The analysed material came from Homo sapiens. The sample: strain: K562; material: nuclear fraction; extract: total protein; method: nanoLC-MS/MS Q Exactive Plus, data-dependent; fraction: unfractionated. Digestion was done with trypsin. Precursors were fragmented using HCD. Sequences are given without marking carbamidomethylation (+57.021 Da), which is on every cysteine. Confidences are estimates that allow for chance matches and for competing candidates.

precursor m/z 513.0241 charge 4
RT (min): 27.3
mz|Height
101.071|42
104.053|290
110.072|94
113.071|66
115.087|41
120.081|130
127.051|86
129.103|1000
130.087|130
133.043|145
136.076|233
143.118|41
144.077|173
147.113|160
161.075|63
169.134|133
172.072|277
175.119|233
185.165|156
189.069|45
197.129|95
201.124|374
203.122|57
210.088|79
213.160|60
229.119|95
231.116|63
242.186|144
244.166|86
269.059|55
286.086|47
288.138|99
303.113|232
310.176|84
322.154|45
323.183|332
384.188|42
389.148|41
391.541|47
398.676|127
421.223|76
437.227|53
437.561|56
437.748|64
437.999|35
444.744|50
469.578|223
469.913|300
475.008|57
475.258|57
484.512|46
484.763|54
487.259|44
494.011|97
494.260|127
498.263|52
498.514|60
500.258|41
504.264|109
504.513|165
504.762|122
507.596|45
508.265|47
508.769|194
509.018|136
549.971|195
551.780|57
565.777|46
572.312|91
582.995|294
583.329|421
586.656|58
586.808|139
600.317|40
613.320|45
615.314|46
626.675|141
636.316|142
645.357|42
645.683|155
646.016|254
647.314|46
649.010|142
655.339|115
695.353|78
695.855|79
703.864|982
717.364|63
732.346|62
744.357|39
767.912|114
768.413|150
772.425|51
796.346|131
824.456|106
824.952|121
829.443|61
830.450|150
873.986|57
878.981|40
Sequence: NGMVLKPHFHKDWQRR, probability 0.99
Share of listed intensity explained: 53%
Cleavages seen: 11 of 15
Source protein: Large ribosomal subunit protein eL13 (RPL13, P26373)
Taxon: Homo sapiens
Observed mass: 2048.067 Da
Order not shown by the fragments: F9-H10, K11-D12, W13-R15
Fragment matches: 101.071 is imm. Q | 104.053 is imm. M | 110.072 is imm. H | 120.081 is imm. F | 144.077 is a2 | 172.072 is b2 | 175.119 is y1 | 286.086 is b3-NH3 | 288.138 is internal GMV | 303.113 is b3 | 323.183 is y4++ | 391.541 is y8+++ | 437.227 is y9+++ | 437.561 is y9+++ isotope | 444.744 is y6++ | 469.578 is y10+++ | 469.913 is y10+++ isotope | 484.512 is y15++++ | 484.763 is y15++++ isotope | 504.264 is b9-NH3++ | 504.762 is y7-NH3++ | 508.769 is parent-NH3++++ | 509.018 is parent-NH3++++ isotope | 549.971 is y12+++ | 582.995 is y13+++ | 583.329 is y13+++ isotope | 586.808 is y8++ | 626.675 is y14+++ | 645.357 is y4 | 645.683 is y15+++ | 646.016 is y15+++ isotope | 655.339 is y9++ | 695.353 is y10-NH3++ | 695.855 is y10-NH3++ isotope | 703.864 is y10++ | 767.912 is y11++ | 768.413 is y11++ isotope | 824.456 is y12++ | 824.952 is y12++ isotope | 873.986 is y13++